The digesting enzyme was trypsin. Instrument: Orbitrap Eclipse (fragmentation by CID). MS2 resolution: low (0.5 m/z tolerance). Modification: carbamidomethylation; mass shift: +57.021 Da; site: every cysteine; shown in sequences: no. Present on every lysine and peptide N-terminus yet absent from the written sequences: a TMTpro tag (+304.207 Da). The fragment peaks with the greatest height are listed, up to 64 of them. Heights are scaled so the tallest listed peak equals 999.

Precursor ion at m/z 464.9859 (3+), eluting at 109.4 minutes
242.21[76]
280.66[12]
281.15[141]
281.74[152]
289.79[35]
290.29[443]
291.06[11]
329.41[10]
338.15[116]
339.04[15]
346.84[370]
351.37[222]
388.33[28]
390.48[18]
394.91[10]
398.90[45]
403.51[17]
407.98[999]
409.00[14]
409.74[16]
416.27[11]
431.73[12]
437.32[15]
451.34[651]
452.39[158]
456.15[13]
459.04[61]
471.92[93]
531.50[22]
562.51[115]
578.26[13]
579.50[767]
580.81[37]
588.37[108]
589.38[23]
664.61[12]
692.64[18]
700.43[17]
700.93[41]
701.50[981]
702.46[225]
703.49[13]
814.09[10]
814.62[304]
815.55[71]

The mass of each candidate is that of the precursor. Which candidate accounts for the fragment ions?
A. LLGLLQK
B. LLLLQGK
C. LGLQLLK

A, i.e. LLGLLQK. The b and y ion matches total 11 for A, 3 for B and 4 for C.

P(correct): 95%
Peak labels:
m/z 290.29: y2++
m/z 346.84: y3++
m/z 351.37: b4++
m/z 398.90: b5-H2O++
m/z 407.98: b5++
m/z 451.34: y1+
m/z 452.39: y1+ isotope
m/z 459.04: p-H2O+++
m/z 471.92: b6++
m/z 531.50: b2+
m/z 579.50: y2+
m/z 588.37: b3+
m/z 589.38: b3+ isotope
m/z 701.50: b4+
m/z 702.46: b4+ isotope
m/z 814.62: b5+
m/z 815.55: b5+ isotope